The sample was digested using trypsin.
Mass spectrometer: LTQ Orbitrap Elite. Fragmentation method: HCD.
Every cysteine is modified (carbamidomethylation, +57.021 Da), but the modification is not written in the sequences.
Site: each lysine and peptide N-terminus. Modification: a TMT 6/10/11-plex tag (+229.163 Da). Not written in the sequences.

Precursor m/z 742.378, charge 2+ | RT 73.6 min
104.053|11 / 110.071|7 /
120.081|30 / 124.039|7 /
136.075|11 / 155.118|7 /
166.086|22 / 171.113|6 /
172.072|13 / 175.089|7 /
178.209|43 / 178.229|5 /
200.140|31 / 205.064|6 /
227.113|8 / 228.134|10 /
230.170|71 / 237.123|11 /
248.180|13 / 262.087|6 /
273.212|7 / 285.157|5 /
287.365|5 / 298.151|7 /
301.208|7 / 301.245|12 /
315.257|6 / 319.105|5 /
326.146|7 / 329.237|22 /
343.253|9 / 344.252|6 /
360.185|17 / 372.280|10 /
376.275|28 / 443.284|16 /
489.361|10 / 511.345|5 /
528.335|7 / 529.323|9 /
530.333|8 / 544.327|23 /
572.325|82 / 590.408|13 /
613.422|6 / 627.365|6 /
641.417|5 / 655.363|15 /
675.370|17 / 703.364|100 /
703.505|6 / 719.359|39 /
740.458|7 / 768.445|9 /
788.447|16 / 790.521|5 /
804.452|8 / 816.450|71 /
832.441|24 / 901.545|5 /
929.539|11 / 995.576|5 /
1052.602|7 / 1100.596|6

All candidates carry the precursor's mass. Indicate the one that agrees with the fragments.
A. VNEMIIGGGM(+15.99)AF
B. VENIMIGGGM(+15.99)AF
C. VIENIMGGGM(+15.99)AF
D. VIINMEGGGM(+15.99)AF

It is A, VNEMIIGGGM(+15.99)AF.

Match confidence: firm, 98%
Identified fragments: 104.05 -> immonium M, 120.08 -> immonium F, 166.09 -> y1, 171.11 -> internal IG, 172.07 -> internal GGG, 205.06 -> internal GM(+15.99), 228.13 -> internal IGG, 230.17 -> whole tag, 237.12 -> y2, 262.09 -> internal GGM(+15.99), 285.16 -> internal IGGG, 301.25 -> a1, 319.11 -> internal GGGM(+15.99), 329.24 -> b1, 443.28 -> b2, 544.33 -> a3, 572.33 -> b3, 675.37 -> a4, 703.36 -> b4, 816.45 -> b5, 901.55 -> a6, 929.54 -> b6, 1100.60 -> b9